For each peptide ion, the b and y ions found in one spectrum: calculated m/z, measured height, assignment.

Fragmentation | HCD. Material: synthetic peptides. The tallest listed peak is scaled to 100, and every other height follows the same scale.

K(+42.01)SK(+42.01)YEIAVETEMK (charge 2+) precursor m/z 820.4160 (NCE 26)
147.113 11 y1
258.145 30 b2
278.153 18 y2
407.196 12 y3
428.250 73 b3
508.244 28 y4
591.314 23 b4
637.286 49 y5
691.847 21 y11^2+
720.356 21 b5
736.355 32 y6
807.392 78 y7
833.440 14 b6
904.477 18 b7
920.476 58 y8
1003.546 11 b8
1049.518 86 y9
1132.589 5 b9
1212.582 100 y10
1382.687 57 y11
1469.719 32 y12

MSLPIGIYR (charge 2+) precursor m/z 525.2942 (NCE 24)
219.080 16 b2
332.164 8 b3
338.182 4 y2
359.716 57 y6^2+
416.258 26 y7^2+
429.217 1 b4
508.288 11 y4
621.372 5 y5
718.425 100 y6
831.509 10 y7
918.541 13 y8

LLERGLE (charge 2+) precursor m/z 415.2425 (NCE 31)
148.060 15 y1
227.175 5 b2
358.701 2 y6^2+
474.267 16 y4
512.319 3 b4
569.341 9 b5
603.310 100 y5
682.425 6 b6
716.394 99 y6

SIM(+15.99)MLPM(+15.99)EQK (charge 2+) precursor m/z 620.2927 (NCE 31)
147.113 7 y1
201.123 18 b2
275.171 5 y2
348.159 39 b3
404.214 4 y3
479.199 11 b4
520.235 11 y8^2+
551.249 3 y4
592.283 3 b5
648.302 100 y5
761.386 23 y6
892.427 22 y7
1039.462 16 y8

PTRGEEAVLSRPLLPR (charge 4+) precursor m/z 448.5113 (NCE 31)
175.119 11 y1
199.108 2 b2
271.140 10 b5^2+
272.172 5 y2
335.661 17 b6^2+
350.898 2 y9^3+
355.209 1 b3
371.180 17 b7^2+
385.256 2 y3
399.551 1 b11^3+
419.767 30 y7^2+
476.309 100 y8^2+
498.340 2 y4
525.843 55 y9^2+
531.646 7 y14^3+
541.273 10 b5
561.361 25 y10^2+
565.328 93 y15^3+
595.393 17 y5
625.883 8 y11^2+
670.315 17 b6
718.915 3 y13^2+
741.353 28 b7
760.433 2 b14^2+
840.421 6 b8

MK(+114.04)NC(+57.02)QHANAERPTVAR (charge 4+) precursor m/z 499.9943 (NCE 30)
175.119 6 y1
272.166 1 y5^2+
324.633 1 b4^2+
350.217 6 y6^2+
374.186 5 b2
407.886 8 y11^3+
414.738 2 y7^2+
450.257 4 y8^2+
457.192 5 b6^2+
485.551 3 b11^3+
492.711 2 b7^2+
503.916 15 y13^3+
507.278 29 y9^2+
541.930 100 y14^3+
542.797 56 y10^2+
549.732 1 b8^2+
611.326 43 y11^2+
622.643 40 y15^3+
675.355 14 y12^2+
755.371 11 y13^2+
776.318 2 b5
812.392 11 y14^2+

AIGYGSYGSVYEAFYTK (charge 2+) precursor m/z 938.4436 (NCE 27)
147.113 6 y1
185.128 27 b2
242.150 38 b3
248.160 16 y2
405.213 9 b4
411.224 27 y3
462.235 5 b5
549.267 4 b6
558.292 23 y4
629.329 26 y5
664.314 2 y11^2+
712.330 5 b7
758.372 19 y6
817.872 8 y14^2+
846.383 13 y15^2+
902.925 4 y16^2+
921.435 45 y7
955.452 2 b10
1020.504 19 y8
1107.536 28 y9
1164.557 100 y10
1327.620 51 y11
1414.652 35 y12
1471.674 79 y13
1634.737 9 y14
1691.759 23 y15

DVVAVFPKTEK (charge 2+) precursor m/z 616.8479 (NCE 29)
147.113 7 y1
215.103 100 b2
276.155 2 y2
314.171 68 b3
375.213 5 y6^2+
377.203 7 y3
385.208 66 b4
424.747 11 y7^2+
460.266 26 y8^2+
484.277 16 b5
505.298 4 y4
509.800 74 y9^2+
559.334 3 y10^2+
602.351 69 y5
631.345 2 b6
749.419 77 y6
848.488 54 y7
919.525 86 y8
1018.593 31 y9
1086.583 2 b10

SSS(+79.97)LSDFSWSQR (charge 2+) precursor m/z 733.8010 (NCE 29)
175.071 8 b2
175.119 10 y1
303.178 7 y2
342.070 10 b3
390.210 43 y3
576.289 34 y4
663.321 60 y5
810.389 49 y6
925.416 53 y7
1012.448 100 y8
1125.532 17 y9
1292.531 4 y10

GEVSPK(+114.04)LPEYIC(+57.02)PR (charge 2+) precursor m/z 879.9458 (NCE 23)
187.071 2 b2
272.172 3 y2
286.140 3 b3
373.172 7 b4
432.202 7 y3
545.286 1 y4
645.337 1 y9^2+
693.864 100 y10^2+
708.350 3 y5
712.362 5 b6
737.380 42 y11^2+
786.914 6 y12^2+
825.446 22 b7
851.435 2 y13^2+
934.445 53 y7
1047.529 12 y8
1289.667 2 y9
1327.689 4 b11
1386.720 13 y10
1473.752 3 y11
1487.720 2 b12

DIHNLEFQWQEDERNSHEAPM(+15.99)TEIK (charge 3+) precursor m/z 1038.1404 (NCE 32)
147.113 15 y1
260.197 20 y2
366.177 100 b3
480.220 70 b4
490.287 10 y4
593.304 40 b5
722.347 30 b6
734.375 30 y6
779.370 30 y13^2+
805.412 20 y7
869.415 15 b7
934.455 15 y8
965.434 10 y16^2+
997.474 15 b8
1058.474 20 y17^2+
1122.503 10 y18^2+
1154.504 15 b18^2+
1190.023 20 b19^2+
1196.037 25 y19^2+
1260.558 30 y20^2+
1317.100 20 y21^2+
1374.122 35 y22^2+
1555.681 5 b12